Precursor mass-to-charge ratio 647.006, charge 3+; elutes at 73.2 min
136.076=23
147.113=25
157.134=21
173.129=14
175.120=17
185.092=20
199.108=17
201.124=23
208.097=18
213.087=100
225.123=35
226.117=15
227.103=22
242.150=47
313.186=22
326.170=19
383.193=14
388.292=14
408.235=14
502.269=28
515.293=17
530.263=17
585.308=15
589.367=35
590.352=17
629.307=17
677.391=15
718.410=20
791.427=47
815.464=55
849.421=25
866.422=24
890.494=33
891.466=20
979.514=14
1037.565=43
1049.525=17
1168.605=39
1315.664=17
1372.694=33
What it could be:
* IQPDIGFMFVNSSDKIK: 0.99
Mods: none
Molecular formula: C88H139N21O26S
Share of listed intensity explained: 40%
Bond coverage: 11 of 16
From protein: Microtubule-associated protein futsch (DPMN_103399, A0A9D4H9P8)
Protein's organism: Dreissena polymorpha
Neutral mass: 1937.996 Da
Residues whose order the peaks leave open: I1-Q2, P3-I5, S13-D14, K15-I16
Annotation:
| m/z | ion |
|---|---|
| 147.113 | y_1 |
| 225.123 | b_2-NH3 |
| 242.150 | b_2 |
| 326.170 | int(PDI) |
| 383.193 | int(PDIG) |
| 388.292 | y_3 |
| 530.263 | int(PDIGF) |
| 590.352 | y_5 |
| 677.391 | y_6 |
| 791.427 | y_7 |
| 890.494 | y_8 |
| 1037.565 | y_9 |
| 1168.605 | y_10 |
| 1315.664 | y_11 |
| 1372.694 | y_12 |

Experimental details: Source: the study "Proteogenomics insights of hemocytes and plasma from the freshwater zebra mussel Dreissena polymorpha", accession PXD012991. The sample derives from Dreissena polymorpha. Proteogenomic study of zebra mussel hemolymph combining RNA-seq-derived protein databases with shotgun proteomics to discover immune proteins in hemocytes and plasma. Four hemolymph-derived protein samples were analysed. Proteins run briefly into SDS-PAGE, excised as a single band, trypsin digested; peptides analysed by LC-MS/MS on a Q Exactive HF. Cleaved with trypsin.